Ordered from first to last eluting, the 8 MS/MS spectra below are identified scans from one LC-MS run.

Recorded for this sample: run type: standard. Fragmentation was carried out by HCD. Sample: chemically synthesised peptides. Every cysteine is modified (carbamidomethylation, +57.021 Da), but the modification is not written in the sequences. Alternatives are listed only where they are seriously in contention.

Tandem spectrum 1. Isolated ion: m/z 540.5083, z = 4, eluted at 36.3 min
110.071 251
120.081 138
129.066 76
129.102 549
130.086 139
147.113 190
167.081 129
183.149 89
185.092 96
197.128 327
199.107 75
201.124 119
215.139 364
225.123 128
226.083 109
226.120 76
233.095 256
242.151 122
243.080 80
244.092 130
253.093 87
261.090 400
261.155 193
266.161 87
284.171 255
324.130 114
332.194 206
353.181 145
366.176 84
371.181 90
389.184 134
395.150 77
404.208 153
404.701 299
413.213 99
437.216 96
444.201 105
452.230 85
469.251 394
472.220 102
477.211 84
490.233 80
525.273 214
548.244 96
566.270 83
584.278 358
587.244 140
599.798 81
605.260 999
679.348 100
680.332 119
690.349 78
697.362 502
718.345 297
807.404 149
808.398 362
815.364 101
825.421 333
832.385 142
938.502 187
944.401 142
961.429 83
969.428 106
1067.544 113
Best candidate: KMETDLNEMEIQLDHANK
Conf.: very high, 99%
Chemical formula: C89H147N25O33S2
Backbone bonds with an ion: 15 of 17
Precursor neutral mass: 2158.004 Da
Matched peaks:
110.071 251 imm. H
120.081 138 ?
129.066 76 ?
129.102 549 y1-H2O
130.086 139 y1-NH3
147.113 190 y1
167.081 129 ?
183.149 89 ?
185.092 96 ?
197.128 327 ?
199.107 75 ?
201.124 119 ?
215.139 364 ?
225.123 128 ?
226.083 109 internal NE-H2O
226.120 76 ?
233.095 256 internal ME-CO
242.151 122 internal IQ
243.080 80 internal ME-H2O
244.092 130 internal NE
253.093 87 internal DH
261.090 400 internal ME
261.155 193 y2
266.161 87 ?
284.171 255 ?
324.130 114 internal DHA
332.194 206 y3
353.181 145 ?
366.176 84 internal LDH
371.181 90 ?
389.184 134 b3
395.150 77 ?
404.208 153 y7-H2O++
404.701 299 y7-NH3++
413.213 99 y7++
437.216 96 internal LDHA
444.201 105 ?
452.230 85 ?
469.251 394 y4
472.220 102 b4-H2O
477.211 84 ?
490.233 80 b4
525.273 214 y9-H2O++
548.244 96 ?
566.270 83 y5-H2O
584.278 358 y5
587.244 140 b5-H2O
599.798 81 y10++
605.260 999 b5
679.348 100 y6-H2O
680.332 119 y6-NH3
690.349 78 a6
697.362 502 y6
718.345 297 b6
807.404 149 y7-H2O
808.398 362 y7-NH3
815.364 101 b7-NH3
825.421 333 y7
832.385 142 b7
938.502 187 y8
944.401 142 b8-NH3
961.429 83 b8
969.428 106 ?
1067.544 113 y9

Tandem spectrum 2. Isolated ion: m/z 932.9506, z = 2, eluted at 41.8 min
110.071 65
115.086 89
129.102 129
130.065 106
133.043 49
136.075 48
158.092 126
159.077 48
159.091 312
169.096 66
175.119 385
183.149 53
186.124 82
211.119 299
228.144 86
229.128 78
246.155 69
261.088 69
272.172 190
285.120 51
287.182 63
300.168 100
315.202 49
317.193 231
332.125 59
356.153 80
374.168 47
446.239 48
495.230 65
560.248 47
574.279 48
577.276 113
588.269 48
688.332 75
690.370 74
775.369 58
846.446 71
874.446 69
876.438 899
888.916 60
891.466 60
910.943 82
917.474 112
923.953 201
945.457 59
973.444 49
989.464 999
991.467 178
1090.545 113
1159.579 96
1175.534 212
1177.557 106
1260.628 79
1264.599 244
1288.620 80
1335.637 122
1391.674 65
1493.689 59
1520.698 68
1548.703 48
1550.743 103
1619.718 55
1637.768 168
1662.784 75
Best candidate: ARSGGTASSVDWIMEAAR
Conf.: very high, 99%
Chemical formula: C77H125N25O27S
Backbone bonds with an ion: 15 of 17
Precursor neutral mass: 1863.887 Da
Matched peaks:
110.071 65 ?
115.086 89 ?
129.102 129 ?
130.065 106 ?
133.043 49 ?
136.075 48 ?
158.092 126 y1-NH3
159.077 48 internal GT
159.091 312 imm. W
169.096 66 ?
175.119 385 y1
183.149 53 ?
186.124 82 ?
211.119 299 b2-NH3
228.144 86 b2
229.128 78 y2-NH3
246.155 69 y2
261.088 69 internal ME
272.172 190 ?
285.120 51 ?
287.182 63 a3
300.168 100 y3-NH3
315.202 49 ?
317.193 231 y3
332.125 59 internal MEA
356.153 80 ?
374.168 47 ?
446.239 48 y4
495.230 65 b11++
560.248 47 y5-NH3
574.279 48 ?
577.276 113 y5
588.269 48 b12++
688.332 75 b8
690.370 74 y6
775.369 58 b9
846.446 71 a10
874.446 69 b10
876.438 899 y7
888.916 60 y17-NH3++
891.466 60 ?
910.943 82 ?
917.474 112 ?
923.953 201 prec-H2O++
945.457 59 ?
973.444 49 y8-H2O
989.464 999 b11
991.467 178 y8
1090.545 113 y9
1159.579 96 y10-H2O
1175.534 212 b12
1177.557 106 y10
1260.628 79 a13
1264.599 244 y11
1288.620 80 b13
1335.637 122 y12
1391.674 65 ?
1493.689 59 y14
1520.698 68 ?
1548.703 48 b15
1550.743 103 y15
1619.718 55 b16
1637.768 168 y16
1662.784 75 ?

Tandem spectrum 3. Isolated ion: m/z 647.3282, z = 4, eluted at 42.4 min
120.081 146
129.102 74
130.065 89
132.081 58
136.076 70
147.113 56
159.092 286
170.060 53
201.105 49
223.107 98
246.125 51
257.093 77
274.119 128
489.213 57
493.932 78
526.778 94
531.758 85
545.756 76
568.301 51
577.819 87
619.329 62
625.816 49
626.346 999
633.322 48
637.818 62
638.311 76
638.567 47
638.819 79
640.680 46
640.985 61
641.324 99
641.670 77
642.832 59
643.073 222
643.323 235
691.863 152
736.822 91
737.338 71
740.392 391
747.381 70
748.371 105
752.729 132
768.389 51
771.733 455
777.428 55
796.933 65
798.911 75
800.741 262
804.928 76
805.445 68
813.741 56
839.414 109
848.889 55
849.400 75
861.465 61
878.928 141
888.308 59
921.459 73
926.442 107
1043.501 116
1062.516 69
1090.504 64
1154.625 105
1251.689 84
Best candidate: WSGPTAEHQLPMPPPGVRLDSWK
Conf.: high, 90%
Chemical formula: C118H176N32O32S
Backbone bonds with an ion: 9 of 22
Precursor neutral mass: 2585.284 Da
Matched peaks:
120.081 146 ?
129.102 74 y1-H2O
130.065 89 ?
132.081 58 ?
136.076 70 ?
147.113 56 y1
159.092 286 imm. W
170.060 53 ?
201.105 49 ?
223.107 98 ?
246.125 51 a2
257.093 77 ?
274.119 128 b2
489.213 57 b9-NH3++
493.932 78 y13+++
526.778 94 ?
531.758 85 ?
545.756 76 b10-NH3++
568.301 51 ?
577.819 87 y10++
619.329 62 ?
625.816 49 ?
626.346 999 y11++
633.322 48 ?
637.818 62 ?
638.311 76 ?
638.567 47 ?
638.819 79 ?
640.680 46 ?
640.985 61 ?
641.324 99 ?
641.670 77 ?
642.832 59 prec-H2O++++
643.073 222 prec-NH3++++
643.323 235 prec-NH3++++ 13C
691.863 152 y12++
736.822 91 ?
737.338 71 ?
740.392 391 y13++
747.381 70 ?
748.371 105 ?
752.729 132 y20+++
768.389 51 ?
771.733 455 y21+++
777.428 55 ?
796.933 65 y14++
798.911 75 ?
800.741 262 y22+++
804.928 76 ?
805.445 68 ?
813.741 56 ?
839.414 109 ?
848.889 55 ?
849.400 75 ?
861.465 61 ?
878.928 141 ?
888.308 59 ?
921.459 73 ?
926.442 107 ?
1043.501 116 ?
1062.516 69 ?
1090.504 64 b10-NH3
1154.625 105 y10
1251.689 84 y11

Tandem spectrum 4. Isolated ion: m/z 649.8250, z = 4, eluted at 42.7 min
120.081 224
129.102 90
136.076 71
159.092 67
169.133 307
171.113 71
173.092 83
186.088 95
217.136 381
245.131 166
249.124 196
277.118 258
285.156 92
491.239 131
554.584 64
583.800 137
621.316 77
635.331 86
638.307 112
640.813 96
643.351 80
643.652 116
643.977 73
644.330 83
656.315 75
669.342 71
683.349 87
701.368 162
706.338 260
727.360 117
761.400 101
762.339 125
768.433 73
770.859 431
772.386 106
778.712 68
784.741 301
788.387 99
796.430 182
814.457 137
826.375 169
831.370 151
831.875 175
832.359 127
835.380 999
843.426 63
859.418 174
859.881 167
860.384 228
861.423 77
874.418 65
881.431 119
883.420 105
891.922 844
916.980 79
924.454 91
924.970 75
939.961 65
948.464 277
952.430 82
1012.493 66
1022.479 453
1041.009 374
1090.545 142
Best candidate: LMTAVGQILEENMSLCHARHASK
Conf.: very high, 99%
Chemical formula: C108H182N34O34S3
Backbone bonds with an ion: 11 of 22
Precursor neutral mass: 2595.271 Da
Matched peaks:
120.081 224 ?
129.102 90 y1-H2O
136.076 71 ?
159.092 67 ?
169.133 307 ?
171.113 71 internal AV
173.092 83 internal TA
186.088 95 internal GQ
217.136 381 a2
245.131 166 b2
249.124 196 ?
277.118 258 ?
285.156 92 internal VGQ
491.239 131 ?
554.584 64 ?
583.800 137 y10++
621.316 77 ?
635.331 86 ?
638.307 112 ?
640.813 96 ?
643.351 80 ?
643.652 116 ?
643.977 73 ?
644.330 83 ?
656.315 75 ?
669.342 71 ?
683.349 87 b7-H2O
701.368 162 b7
706.338 260 y12++
727.360 117 y19+++
761.400 101 ?
762.339 125 y13-NH3++
768.433 73 ?
770.859 431 y13++
772.386 106 ?
778.712 68 ?
784.741 301 ?
788.387 99 b21+++
796.430 182 ?
814.457 137 b8
826.375 169 y14-H2O++
831.370 151 ?
831.875 175 ?
832.359 127 ?
835.380 999 y14++
843.426 63 ?
859.418 174 ?
859.881 167 ?
860.384 228 ?
861.423 77 ?
874.418 65 ?
881.431 119 ?
883.420 105 ?
891.922 844 y15++
916.980 79 ?
924.454 91 ?
924.970 75 ?
939.961 65 y16-NH3++
948.464 277 y16++
952.430 82 ?
1012.493 66 y17++
1022.479 453 ?
1041.009 374 y18++
1090.545 142 y19++

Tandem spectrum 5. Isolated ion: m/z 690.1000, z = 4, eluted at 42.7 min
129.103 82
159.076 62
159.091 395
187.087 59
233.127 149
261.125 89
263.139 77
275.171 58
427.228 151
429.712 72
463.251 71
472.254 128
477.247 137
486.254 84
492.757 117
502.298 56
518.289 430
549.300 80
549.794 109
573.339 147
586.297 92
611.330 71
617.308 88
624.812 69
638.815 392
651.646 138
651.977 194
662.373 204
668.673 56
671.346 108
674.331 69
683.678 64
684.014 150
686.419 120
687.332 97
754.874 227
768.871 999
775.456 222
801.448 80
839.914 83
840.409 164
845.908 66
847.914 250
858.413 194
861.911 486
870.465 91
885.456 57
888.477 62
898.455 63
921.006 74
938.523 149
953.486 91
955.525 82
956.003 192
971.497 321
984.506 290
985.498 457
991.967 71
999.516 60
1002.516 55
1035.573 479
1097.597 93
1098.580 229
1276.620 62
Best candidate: MVAAEHRHSSGLPYWPYLTAETLK
Conf.: high, 90%
Chemical formula: C126H189N33O35S
Backbone bonds with an ion: 6 of 23
Precursor neutral mass: 2756.371 Da
Matched peaks:
129.103 82 y1-H2O
159.076 62 ?
159.091 395 imm. W
187.087 59 ?
233.127 149 ?
261.125 89 ?
263.139 77 ?
275.171 58 ?
427.228 151 ?
429.712 72 ?
463.251 71 ?
472.254 128 ?
477.247 137 ?
486.254 84 ?
492.757 117 ?
502.298 56 ?
518.289 430 y9++
549.300 80 ?
549.794 109 ?
573.339 147 ?
586.297 92 ?
611.330 71 y10++
617.308 88 ?
624.812 69 ?
638.815 392 b12++
651.646 138 ?
651.977 194 ?
662.373 204 y6
668.673 56 ?
671.346 108 ?
674.331 69 ?
683.678 64 ?
684.014 150 ?
686.419 120 ?
687.332 97 ?
754.874 227 ?
768.871 999 b14++
775.456 222 y7
801.448 80 ?
839.914 83 ?
840.409 164 ?
845.908 66 ?
847.914 250 ?
858.413 194 ?
861.911 486 b15++
870.465 91 ?
885.456 57 ?
888.477 62 ?
898.455 63 ?
921.006 74 ?
938.523 149 y8
953.486 91 ?
955.525 82 ?
956.003 192 ?
971.497 321 ?
984.506 290 ?
985.498 457 ?
991.967 71 b17++
999.516 60 ?
1002.516 55 ?
1035.573 479 y9
1097.597 93 ?
1098.580 229 ?
1276.620 62 b12

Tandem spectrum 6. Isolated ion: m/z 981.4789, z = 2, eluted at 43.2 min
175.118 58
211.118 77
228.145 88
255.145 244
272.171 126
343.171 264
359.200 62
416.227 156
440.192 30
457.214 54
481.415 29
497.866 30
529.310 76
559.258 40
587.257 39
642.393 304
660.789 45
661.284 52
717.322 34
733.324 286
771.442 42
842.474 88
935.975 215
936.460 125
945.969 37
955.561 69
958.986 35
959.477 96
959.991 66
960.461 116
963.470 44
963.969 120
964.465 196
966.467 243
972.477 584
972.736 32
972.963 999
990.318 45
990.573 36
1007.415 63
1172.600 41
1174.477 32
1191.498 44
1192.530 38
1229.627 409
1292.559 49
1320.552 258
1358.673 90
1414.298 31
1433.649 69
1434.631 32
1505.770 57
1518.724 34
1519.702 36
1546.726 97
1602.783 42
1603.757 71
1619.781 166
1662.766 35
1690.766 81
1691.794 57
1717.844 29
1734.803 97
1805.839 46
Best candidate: ARDNFEGGCLAELIGSPR
Conf.: very high, 99%
Chemical formula: C82H132N26O28S
Backbone bonds with an ion: 16 of 17
Precursor neutral mass: 1960.943 Da
Matched peaks:
175.118 58 y1
211.118 77 b2-NH3
228.145 88 b2
255.145 244 y2-NH3
272.171 126 y2
343.171 264 b3
359.200 62 y3
416.227 156 y4
440.192 30 b4-NH3
457.214 54 b4
481.415 29 ?
497.866 30 ?
529.310 76 y5
559.258 40 ?
587.257 39 b5-NH3
642.393 304 y6
660.789 45 b12++
661.284 52 ?
717.322 34 b13++
733.324 286 b6
771.442 42 y7
842.474 88 y8
935.975 215 ?
936.460 125 ?
945.969 37 y17++
955.561 69 y9
958.986 35 ?
959.477 96 ?
959.991 66 ?
960.461 116 ?
963.470 44 ?
963.969 120 ?
964.465 196 ?
966.467 243 ?
972.477 584 prec-H2O++
972.736 32 ?
972.963 999 prec-NH3++
990.318 45 ?
990.573 36 ?
1007.415 63 b9
1172.600 41 y11
1174.477 32 b11-NH3
1191.498 44 b11
1192.530 38 ?
1229.627 409 y12
1292.559 49 a12
1320.552 258 b12
1358.673 90 y13
1414.298 31 ?
1433.649 69 b13
1434.631 32 ?
1505.770 57 y14
1518.724 34 a14
1519.702 36 ?
1546.726 97 b14
1602.783 42 y15-NH3
1603.757 71 b15
1619.781 166 y15
1662.766 35 ?
1690.766 81 b16
1691.794 57 ?
1717.844 29 ?
1734.803 97 y16
1805.839 46 ?

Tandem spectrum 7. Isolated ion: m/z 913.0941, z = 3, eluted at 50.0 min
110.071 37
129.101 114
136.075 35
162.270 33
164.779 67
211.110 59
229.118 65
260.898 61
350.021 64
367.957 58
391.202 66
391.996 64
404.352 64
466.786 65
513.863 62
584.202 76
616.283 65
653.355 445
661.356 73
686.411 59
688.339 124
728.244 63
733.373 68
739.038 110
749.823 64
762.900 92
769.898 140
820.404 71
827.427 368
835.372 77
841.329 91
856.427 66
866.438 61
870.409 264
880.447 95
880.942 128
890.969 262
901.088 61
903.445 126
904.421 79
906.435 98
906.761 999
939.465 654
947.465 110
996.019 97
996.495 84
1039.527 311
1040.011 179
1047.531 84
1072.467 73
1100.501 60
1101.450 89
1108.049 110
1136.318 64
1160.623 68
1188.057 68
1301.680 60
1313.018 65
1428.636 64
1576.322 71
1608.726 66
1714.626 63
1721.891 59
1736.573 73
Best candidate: QFSCHSLPSSWDYRWNLTLSPR
Conf.: high, 90%
Chemical formula: C123H177N35O35S
Backbone bonds with an ion: 8 of 21
Precursor neutral mass: 2736.260 Da
Matched peaks:
110.071 37 imm. H
129.101 114 ?
136.075 35 imm. Y
162.270 33 ?
164.779 67 ?
211.110 59 ?
229.118 65 ?
260.898 61 ?
350.021 64 ?
367.957 58 ?
391.202 66 ?
391.996 64 ?
404.352 64 ?
466.786 65 ?
513.863 62 ?
584.202 76 ?
616.283 65 ?
653.355 445 y10++
661.356 73 ?
686.411 59 y6
688.339 124 ?
728.244 63 ?
733.373 68 ?
739.038 110 ?
749.823 64 ?
762.900 92 ?
769.898 140 ?
820.404 71 ?
827.427 368 ?
835.372 77 ?
841.329 91 ?
856.427 66 ?
866.438 61 ?
870.409 264 y21+++
880.447 95 ?
880.942 128 ?
890.969 262 ?
901.088 61 ?
903.445 126 ?
904.421 79 ?
906.435 98 ?
906.761 999 ?
939.465 654 y15++
947.465 110 ?
996.019 97 y16++
996.495 84 ?
1039.527 311 y17++
1040.011 179 ?
1047.531 84 ?
1072.467 73 ?
1100.501 60 ?
1101.450 89 ?
1108.049 110 y18++
1136.318 64 ?
1160.623 68 ?
1188.057 68 y19++
1301.680 60 ?
1313.018 65 ?
1428.636 64 ?
1576.322 71 ?
1608.726 66 ?
1714.626 63 ?
1721.891 59 ?
1736.573 73 ?

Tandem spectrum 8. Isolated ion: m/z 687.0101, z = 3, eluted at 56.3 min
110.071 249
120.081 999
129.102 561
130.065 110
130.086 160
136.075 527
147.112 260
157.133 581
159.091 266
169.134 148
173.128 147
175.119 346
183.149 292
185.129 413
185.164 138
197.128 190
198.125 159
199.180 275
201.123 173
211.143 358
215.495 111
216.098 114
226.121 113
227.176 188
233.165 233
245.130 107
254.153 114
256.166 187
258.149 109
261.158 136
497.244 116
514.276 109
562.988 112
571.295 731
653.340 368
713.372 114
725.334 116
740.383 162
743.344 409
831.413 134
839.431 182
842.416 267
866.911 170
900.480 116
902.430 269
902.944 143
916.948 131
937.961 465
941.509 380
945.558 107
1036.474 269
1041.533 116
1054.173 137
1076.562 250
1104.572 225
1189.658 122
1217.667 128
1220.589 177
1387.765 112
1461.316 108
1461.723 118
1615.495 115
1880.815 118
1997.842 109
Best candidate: ALAAAFRMWSDVSPFSFR
Conf.: high, 90%
Chemical formula: C96H139N25O24S
Backbone bonds with an ion: 8 of 17
Precursor neutral mass: 2058.008 Da
Matched peaks:
110.071 249 ?
120.081 999 imm. F
129.102 561 ?
130.065 110 ?
130.086 160 ?
136.075 527 ?
147.112 260 ?
157.133 581 a2
159.091 266 imm. W
169.134 148 ?
173.128 147 ?
175.119 346 y1
183.149 292 ?
185.129 413 b2
185.164 138 ?
197.128 190 ?
198.125 159 ?
199.180 275 ?
201.123 173 ?
211.143 358 ?
215.495 111 ?
216.098 114 ?
226.121 113 ?
227.176 188 ?
233.165 233 ?
245.130 107 ?
254.153 114 ?
256.166 187 b3
258.149 109 ?
261.158 136 ?
497.244 116 ?
514.276 109 ?
562.988 112 ?
571.295 731 ?
653.340 368 y5
713.372 114 ?
725.334 116 ?
740.383 162 y6
743.344 409 ?
831.413 134 y13++
839.431 182 y7
842.416 267 ?
866.911 170 y14++
900.480 116 ?
902.430 269 y15++
902.944 143 ?
916.948 131 ?
937.961 465 y16++
941.509 380 ?
945.558 107 ?
1036.474 269 ?
1041.533 116 ?
1054.173 137 ?
1076.562 250 ?
1104.572 225 ?
1189.658 122 ?
1217.667 128 ?
1220.589 177 b11
1387.765 112 ?
1461.316 108 ?
1461.723 118 ?
1615.495 115 ?
1880.815 118 ?
1997.842 109 ?